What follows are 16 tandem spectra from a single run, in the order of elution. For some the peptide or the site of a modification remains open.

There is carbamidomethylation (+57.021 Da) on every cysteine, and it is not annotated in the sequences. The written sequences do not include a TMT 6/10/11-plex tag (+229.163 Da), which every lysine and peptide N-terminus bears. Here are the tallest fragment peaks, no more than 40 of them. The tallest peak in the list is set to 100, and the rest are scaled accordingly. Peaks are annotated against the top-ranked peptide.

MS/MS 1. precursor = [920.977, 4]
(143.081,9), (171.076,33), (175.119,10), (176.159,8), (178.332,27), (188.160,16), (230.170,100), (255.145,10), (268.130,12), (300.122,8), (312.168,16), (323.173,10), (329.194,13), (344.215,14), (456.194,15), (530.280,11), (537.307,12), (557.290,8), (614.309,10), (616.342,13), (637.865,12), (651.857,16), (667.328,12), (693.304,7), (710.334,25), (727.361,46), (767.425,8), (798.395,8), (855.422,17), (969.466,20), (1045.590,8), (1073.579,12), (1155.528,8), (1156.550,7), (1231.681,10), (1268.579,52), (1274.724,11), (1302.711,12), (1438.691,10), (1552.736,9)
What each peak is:
175.12 → y1
329.19 → y3
557.29 → y5
614.31 → y6
727.36 → y7
798.40 → y8
855.42 → y9
969.47 → y10
1155.53 → y12
1268.58 → y13
1438.69 → y15
1552.74 → y16
344.22 → b1
530.28 → b3
537.31 → b6 2+
1231.68 → b8
616.34 → b8 2+
1302.71 → b9
651.86 → b9 2+
767.43 → b17 3+
255.15 → y2-NH3
312.17 → y3-NH3
710.33 → y7-NH3
1274.72 → a9
143.08 → P[Oxidation]G-CO internal
171.08 → P[Oxidation]G internal
268.13 → P[Oxidation]GP internal
300.12 → P[Oxidation]GE internal
456.19 → P[Oxidation]GPMG internal
230.17 → whole tag
Best hit: NGEKGETGAP[Oxidation]GLKGENGLP[Oxidation]GENGAP[Oxidation]GPMGPR [likely, 70%]

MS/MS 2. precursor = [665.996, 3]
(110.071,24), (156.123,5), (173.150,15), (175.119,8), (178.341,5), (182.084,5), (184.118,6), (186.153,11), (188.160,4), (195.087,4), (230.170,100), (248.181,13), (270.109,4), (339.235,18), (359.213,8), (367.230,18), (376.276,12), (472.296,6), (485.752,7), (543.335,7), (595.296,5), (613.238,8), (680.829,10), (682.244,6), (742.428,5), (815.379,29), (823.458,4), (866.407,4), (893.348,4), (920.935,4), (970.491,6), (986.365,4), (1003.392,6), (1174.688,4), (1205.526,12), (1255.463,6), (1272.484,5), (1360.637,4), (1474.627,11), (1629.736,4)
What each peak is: -
Best hit: no peptide assigned

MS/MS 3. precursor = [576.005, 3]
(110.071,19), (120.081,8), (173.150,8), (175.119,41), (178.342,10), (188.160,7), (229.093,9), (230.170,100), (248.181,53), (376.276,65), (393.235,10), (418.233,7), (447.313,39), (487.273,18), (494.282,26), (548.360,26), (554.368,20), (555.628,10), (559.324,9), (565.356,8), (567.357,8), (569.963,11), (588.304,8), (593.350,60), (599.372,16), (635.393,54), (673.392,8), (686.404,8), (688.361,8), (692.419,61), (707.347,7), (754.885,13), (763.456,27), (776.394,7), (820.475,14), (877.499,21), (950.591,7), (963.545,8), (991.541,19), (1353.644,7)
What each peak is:
376.28 → y1
447.31 → y2
548.36 → y3
635.39 → y4
393.24 → b1
494.28 → b2
593.35 → b3
692.42 → b4
763.46 → b5
820.48 → b6
877.50 → b7
991.54 → b8
565.36 → a3
963.55 → a8
229.09 → GGN internal
230.17 → whole tag
Best hit: YTVVAGGNVSTAK selected as M+1 [confident, 99%]
Bond coverage: 12 of 12

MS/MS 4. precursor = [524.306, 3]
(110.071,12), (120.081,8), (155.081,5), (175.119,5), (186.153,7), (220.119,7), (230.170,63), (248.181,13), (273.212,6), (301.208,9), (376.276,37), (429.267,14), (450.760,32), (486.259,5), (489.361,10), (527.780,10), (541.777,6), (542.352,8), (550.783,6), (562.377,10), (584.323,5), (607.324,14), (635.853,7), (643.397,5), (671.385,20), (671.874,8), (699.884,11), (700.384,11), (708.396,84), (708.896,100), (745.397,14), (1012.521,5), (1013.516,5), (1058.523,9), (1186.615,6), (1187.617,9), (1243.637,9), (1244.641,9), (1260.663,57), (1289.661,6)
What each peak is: -
Best hit: unassigned

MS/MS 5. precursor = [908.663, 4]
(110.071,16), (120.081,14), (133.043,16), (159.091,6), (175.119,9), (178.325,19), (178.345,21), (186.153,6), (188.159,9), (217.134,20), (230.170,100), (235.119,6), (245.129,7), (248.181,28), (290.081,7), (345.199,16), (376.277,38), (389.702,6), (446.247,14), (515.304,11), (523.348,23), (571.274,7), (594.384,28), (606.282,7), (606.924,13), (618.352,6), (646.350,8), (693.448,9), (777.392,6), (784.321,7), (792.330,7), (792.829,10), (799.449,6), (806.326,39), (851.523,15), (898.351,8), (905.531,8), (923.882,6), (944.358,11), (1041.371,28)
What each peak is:
376.28 → y1
523.35 → y2
594.38 → y3
693.45 → y4
851.52 → y6
446.25 → b2
606.28 → b3
1041.37 → b6
806.33 → b12 2+
110.07 → imm H
120.08 → imm F
133.04 → imm C(cam)
159.09 → imm W
230.17 → whole tag
Best hit: SECCCDGGRGWGPHCEICPFQGTVAFK selected as M+1 [probable, 90%]
Bond coverage: 9 of 26

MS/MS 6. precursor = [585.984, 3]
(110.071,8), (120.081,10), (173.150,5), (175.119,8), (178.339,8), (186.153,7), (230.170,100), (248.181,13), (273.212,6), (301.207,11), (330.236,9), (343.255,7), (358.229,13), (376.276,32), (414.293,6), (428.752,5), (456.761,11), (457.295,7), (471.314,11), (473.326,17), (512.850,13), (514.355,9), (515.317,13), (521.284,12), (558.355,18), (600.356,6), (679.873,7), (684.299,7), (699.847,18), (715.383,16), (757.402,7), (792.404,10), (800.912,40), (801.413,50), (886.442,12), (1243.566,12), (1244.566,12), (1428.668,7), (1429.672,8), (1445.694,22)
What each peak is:
376.28 → y1
521.28 → y7 2+
358.23 → b1
471.31 → b2
600.36 → b3
715.38 → b4
330.24 → a1
230.17 → whole tag
Best hit: QLEDELAAMQK plus a sodium ion in place of a proton (+21.982 Da), site not determined [probable, 90%]

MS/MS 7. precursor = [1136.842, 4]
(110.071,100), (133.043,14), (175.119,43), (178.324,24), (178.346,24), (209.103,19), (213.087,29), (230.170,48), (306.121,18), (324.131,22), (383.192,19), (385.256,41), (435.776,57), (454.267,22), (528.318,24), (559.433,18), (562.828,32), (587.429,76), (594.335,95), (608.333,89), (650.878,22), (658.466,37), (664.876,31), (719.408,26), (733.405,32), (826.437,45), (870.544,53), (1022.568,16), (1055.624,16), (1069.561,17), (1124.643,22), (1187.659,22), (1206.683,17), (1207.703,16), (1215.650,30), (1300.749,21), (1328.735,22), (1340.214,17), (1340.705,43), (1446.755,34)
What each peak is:
175.12 → y1
385.26 → y3
1340.21 → y23 2+
587.43 → b1
658.47 → b2
870.54 → b4
435.78 → b4 2+
1055.62 → b7
528.32 → b7 2+
1215.65 → b8
608.33 → b8 2+
1328.74 → b9
664.88 → b9 2+
733.41 → b10 2+
826.44 → b12 2+
1022.57 → y8-NH3
1206.68 → y10-NH3
559.43 → a1
1187.66 → a8
1300.75 → a9
209.10 → HA internal
213.09 → PD internal
324.13 → HAD internal
383.19 → PDLG internal
110.07 → imm H
133.04 → imm C(cam)
230.17 → whole tag
1340.71 → y23 2+ iso1
Best hit: KAPDAGGCLHADPDLGVLCPTGCQLQEALLQQERPIR selected as M+2 [unlikely, 35%]; or KAPDAGGCLHADPDLGVLCPTGCQLQ[Deamidated]EALLQQERPIR selected as M+1 [unlikely, 20%]; or KAPDAGGCLHADPDLGVLCPTGCQ[Deamidated]LQEALLQQERPIR selected as M+1 [unlikely, 20%]; or KAPDAGGCLHADPDLGVLCPTGCQLQEALLQQ[Deamidated]ERPIR selected as M+1 [unlikely, 5%]
The 1 Da shift has two readings: isotope or deamidation.

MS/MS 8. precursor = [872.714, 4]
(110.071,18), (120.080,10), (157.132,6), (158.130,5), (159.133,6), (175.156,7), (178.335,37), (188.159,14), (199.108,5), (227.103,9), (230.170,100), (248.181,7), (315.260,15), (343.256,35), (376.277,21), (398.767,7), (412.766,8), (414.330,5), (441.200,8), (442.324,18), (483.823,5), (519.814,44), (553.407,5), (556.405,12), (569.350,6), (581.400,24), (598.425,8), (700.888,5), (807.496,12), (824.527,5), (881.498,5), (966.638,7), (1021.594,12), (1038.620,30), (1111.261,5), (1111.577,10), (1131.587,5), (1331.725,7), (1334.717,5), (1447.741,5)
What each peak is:
376.28 → y1
343.26 → b1
442.32 → b2
598.43 → b3
824.53 → b5
412.77 → b5 2+
1038.62 → b7
519.81 → b7 2+
569.35 → b8 2+
581.40 → b3-NH3
807.50 → b5-NH3
1021.59 → b7-NH3
315.26 → a1
414.33 → a2
199.11 → PE-CO internal
227.10 → PE internal
441.20 → PEVD internal
110.07 → imm H
120.08 → imm F
230.17 → whole tag
Best hit: LVRPEVDVMCTAFHDNEETFLKK and a sodium ion in place of a proton (+21.982 Da), position not fixed by the fragments [possible, 40%]

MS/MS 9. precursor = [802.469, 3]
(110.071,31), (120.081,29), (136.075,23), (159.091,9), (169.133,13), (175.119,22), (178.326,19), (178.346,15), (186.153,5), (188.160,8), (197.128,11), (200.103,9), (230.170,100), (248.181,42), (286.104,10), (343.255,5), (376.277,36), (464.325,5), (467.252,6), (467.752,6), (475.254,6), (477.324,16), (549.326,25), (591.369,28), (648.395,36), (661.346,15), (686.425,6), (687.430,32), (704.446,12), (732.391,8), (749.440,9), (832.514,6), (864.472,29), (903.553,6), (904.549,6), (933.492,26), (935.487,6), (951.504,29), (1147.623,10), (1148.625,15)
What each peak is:
376.28 → y1
477.32 → y2
591.37 → y3
832.51 → y5
903.55 → y6
549.33 → b3
648.40 → b4
749.44 → b5
864.47 → b6
951.50 → b7
1147.62 → b9
687.43 → y4-NH3
933.49 → b7-H2O
169.13 → PV-CO internal
197.13 → PV internal
200.10 → QA internal
120.08 → imm F
230.17 → whole tag
904.55 → y6 iso1
1148.63 → b9 iso1
Best hit: FTAVTDSPVLLQAQLNTK selected as M+1 [confident, 99%]
Bond coverage: 11 of 17

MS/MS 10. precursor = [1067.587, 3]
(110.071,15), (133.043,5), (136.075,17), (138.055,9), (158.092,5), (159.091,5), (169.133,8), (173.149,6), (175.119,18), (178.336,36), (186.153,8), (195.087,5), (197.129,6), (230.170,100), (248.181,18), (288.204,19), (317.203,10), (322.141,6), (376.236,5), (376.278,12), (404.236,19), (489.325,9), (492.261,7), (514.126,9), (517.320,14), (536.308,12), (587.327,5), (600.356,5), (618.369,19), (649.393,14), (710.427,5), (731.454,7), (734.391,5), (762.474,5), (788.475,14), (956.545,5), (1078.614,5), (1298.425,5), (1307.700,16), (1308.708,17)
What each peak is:
175.12 → y1
288.20 → y2
1307.70 → y13
317.20 → b1
404.24 → b2
517.32 → b3
618.37 → b4
731.45 → b5
788.48 → b6
158.09 → y1-NH3
600.36 → b4-H2O
956.55 → b7-H2O
489.33 → a3
322.14 → TGY internal
136.08 → imm Y
159.09 → imm W
230.17 → whole tag
1308.71 → y13 iso1
Best hit: SSITLGWSKPVYDGGSAVTGYVVEIR selected as M+1 [probable, 90%]
Bond coverage: 9 of 25

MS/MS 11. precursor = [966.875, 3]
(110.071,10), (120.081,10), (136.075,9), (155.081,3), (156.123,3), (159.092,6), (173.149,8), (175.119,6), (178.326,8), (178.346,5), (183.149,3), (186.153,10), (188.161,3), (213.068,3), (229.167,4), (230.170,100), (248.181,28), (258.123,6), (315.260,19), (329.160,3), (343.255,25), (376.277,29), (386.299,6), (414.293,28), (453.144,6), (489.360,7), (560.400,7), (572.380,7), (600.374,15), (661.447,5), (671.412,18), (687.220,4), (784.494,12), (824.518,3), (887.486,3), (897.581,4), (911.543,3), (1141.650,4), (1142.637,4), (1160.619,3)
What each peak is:
376.28 → y1
489.36 → y2
560.40 → y3
661.45 → y4
824.52 → y5
911.54 → y6
343.26 → b1
414.29 → b2
600.37 → b3
671.41 → b4
784.49 → b5
897.58 → b6
1141.65 → b8
1160.62 → b16-H2O 2+
315.26 → a1
386.30 → a2
572.38 → a3
258.12 → AW internal
329.16 → AWA internal
136.08 → imm Y
159.09 → imm W
230.17 → whole tag
Best hit: LAWALIEDKCEAQSYTAIK selected as M+1 [confident, 99%]
Bond coverage: 13 of 18

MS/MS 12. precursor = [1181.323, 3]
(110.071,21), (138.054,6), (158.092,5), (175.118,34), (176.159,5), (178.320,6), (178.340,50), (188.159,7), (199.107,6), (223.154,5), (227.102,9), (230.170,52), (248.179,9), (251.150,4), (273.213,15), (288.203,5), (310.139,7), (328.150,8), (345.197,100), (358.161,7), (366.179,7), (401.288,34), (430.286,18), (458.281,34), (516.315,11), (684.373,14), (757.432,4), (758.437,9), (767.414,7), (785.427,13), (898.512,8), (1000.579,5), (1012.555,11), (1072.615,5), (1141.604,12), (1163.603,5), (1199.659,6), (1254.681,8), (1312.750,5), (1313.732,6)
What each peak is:
175.12 → y1
288.20 → y2
401.29 → y3
516.32 → y4
758.44 → y6
1000.58 → y8
1199.66 → y10
1312.75 → y11
345.20 → b1
458.28 → b2
684.37 → b4
785.43 → b5
898.51 → b6
1012.56 → b7
1141.60 → b8
1254.68 → b9
158.09 → y1-NH3
767.41 → b5-H2O
430.29 → a2
757.43 → a5
199.11 → PE-CO internal
223.15 → LH-CO internal
227.10 → PE internal
251.15 → LH internal
310.14 → PET-H2O internal
328.15 → PET internal
358.16 → LED internal
366.18 → HLD internal
110.07 → imm H
230.17 → whole tag
Best hit: DLPETLNELHLDHNKIQAIELEDLLR selected as M+2 [probable, 95%]
Bond coverage: 16 of 25

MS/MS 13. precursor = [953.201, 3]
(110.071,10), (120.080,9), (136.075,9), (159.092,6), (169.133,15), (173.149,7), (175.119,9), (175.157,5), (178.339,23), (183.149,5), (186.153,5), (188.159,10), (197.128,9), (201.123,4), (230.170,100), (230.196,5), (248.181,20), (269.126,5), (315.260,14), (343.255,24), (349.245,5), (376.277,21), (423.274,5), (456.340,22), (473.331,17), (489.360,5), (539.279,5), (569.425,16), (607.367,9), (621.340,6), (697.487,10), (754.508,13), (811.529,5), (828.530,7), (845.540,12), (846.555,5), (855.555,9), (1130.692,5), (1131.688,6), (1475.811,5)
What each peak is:
376.28 → y1
489.36 → y2
845.54 → y5
423.27 → y5 2+
1130.69 → y8
1475.81 → y11
343.26 → b1
456.34 → b2
569.43 → b3
697.49 → b4
754.51 → b5
855.56 → b6
828.53 → y5-NH3
315.26 → a1
230.17 → whole tag
1131.69 → y8 iso1
Best hit: ILLQGTPVAQMTEDAVDAERLK selected as M+1 [probable, 90%]; or ILLQGTPVAQ[Deamidated]MTEDAVDAERLK [unlikely, 10%]
The 1 Da shift has two readings: isotope or deamidation.
Bond coverage: 11 of 21

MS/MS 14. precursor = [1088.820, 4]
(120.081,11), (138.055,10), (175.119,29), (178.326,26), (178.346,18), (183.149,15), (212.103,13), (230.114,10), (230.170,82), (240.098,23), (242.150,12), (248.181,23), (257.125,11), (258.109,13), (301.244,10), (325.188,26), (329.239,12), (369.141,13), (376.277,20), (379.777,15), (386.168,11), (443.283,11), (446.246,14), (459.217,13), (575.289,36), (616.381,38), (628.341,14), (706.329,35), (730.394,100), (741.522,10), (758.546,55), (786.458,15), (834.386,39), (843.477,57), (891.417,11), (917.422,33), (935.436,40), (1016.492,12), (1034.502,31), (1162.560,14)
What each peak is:
175.12 → y1
616.38 → y5
446.25 → b2
575.29 → b3
706.33 → b4
834.39 → b5
935.44 → b6
1034.50 → b7
1162.56 → b8
917.42 → b6-H2O
1016.49 → b7-H2O
386.17 → QQE internal
120.08 → imm F
230.17 → whole tag
Best hit: SEEMQTVQQEQLLQETQALQQSFLSEKDSLLQR selected as M+1 [probable, 85%]
Bond coverage: 9 of 32

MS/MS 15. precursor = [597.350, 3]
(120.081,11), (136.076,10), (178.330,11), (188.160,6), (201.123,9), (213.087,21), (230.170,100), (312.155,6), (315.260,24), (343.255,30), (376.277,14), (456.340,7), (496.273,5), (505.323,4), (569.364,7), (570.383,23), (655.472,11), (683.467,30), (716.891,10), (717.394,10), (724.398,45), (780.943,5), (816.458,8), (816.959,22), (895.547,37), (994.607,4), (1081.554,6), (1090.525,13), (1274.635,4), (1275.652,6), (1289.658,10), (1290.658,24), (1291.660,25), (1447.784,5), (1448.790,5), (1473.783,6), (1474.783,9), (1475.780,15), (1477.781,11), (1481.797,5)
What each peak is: -
Best hit: none found

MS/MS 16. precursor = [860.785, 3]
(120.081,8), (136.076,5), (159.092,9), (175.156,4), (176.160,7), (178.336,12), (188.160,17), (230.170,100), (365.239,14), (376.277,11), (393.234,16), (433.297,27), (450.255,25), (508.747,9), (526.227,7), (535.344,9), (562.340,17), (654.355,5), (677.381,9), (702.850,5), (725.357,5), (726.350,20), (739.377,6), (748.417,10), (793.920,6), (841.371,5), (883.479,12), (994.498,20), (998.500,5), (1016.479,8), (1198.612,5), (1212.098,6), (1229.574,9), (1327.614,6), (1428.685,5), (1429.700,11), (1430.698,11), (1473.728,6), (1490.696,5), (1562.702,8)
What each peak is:
376.28 → y1
433.30 → y2
562.34 → y3
748.42 → y4
998.50 → y6
1198.61 → y8
793.92 → y11 2+
393.23 → b1
450.26 → b2
677.38 → b4
994.50 → b7
365.24 → a1
535.34 → a3
120.08 → imm F
136.08 → imm Y
159.09 → imm W
230.17 → whole tag
Best hit: YGINTTDIFQTVDLWEGK + a sodium ion in place of a proton (+21.982 Da) (site open) [probable, 90%]

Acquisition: Sampled organism(s): Homo sapiens. The study screens proteins in lower extremity arteries from patients with type 2 diabetes and from non-diabetic controls to find therapeutic targets for diabetic vascular complications. Three diabetic and three control artery samples, obtained at amputation, were labelled with a 6-plex TMT and measured together in repeated injections. The sample: material: lower extremity artery. Protein cleavage by trypsin. Spectra were acquired by HCD fragmentation; the instrument was TripleTOF 5600.